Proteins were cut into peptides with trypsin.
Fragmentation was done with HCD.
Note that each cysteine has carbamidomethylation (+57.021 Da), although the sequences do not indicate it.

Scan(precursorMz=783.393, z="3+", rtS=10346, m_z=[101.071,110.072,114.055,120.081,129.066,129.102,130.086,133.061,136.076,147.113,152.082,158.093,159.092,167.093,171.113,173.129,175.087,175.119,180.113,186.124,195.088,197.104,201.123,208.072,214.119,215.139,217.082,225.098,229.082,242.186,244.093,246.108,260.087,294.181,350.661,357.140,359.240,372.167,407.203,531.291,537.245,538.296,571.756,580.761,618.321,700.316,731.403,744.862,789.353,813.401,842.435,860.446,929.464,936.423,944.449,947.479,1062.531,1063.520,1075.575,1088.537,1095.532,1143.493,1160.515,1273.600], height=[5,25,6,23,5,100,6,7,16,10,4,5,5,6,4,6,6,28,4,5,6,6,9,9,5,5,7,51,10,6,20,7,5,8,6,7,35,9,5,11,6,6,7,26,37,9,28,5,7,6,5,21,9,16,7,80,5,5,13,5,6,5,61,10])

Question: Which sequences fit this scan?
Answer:
#1 SHFGRDLMTDLKSEISGDLAR: confident

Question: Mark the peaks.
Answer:
  110.072 Imm-H
  120.081 Imm-F
  158.093 y1-NH3
  173.129 internal IS-CO
  175.119 y1
  197.104 a2
  201.123 internal IS
  217.082 internal TD
  225.098 b2
  242.186 internal LK
  260.087 internal SGD
  350.661 b6^2
  359.240 y3
  372.167 b3
  407.203 b7^2
  531.291 y5
  538.296 y10^2
  571.756 b10-H2O^2
  580.761 b10^2
  618.321 y6
  700.316 b6
  731.403 y7
  744.862 b13^2
  813.401 b7
  842.435 y8-H2O
  860.446 y8
  929.464 y9-H2O
  944.449 b8
  947.479 y9
  1075.575 y10
  1143.493 b10-NH3
  1160.515 b10
  1273.600 b11

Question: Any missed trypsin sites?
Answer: 2 altogether: after R5 and K12.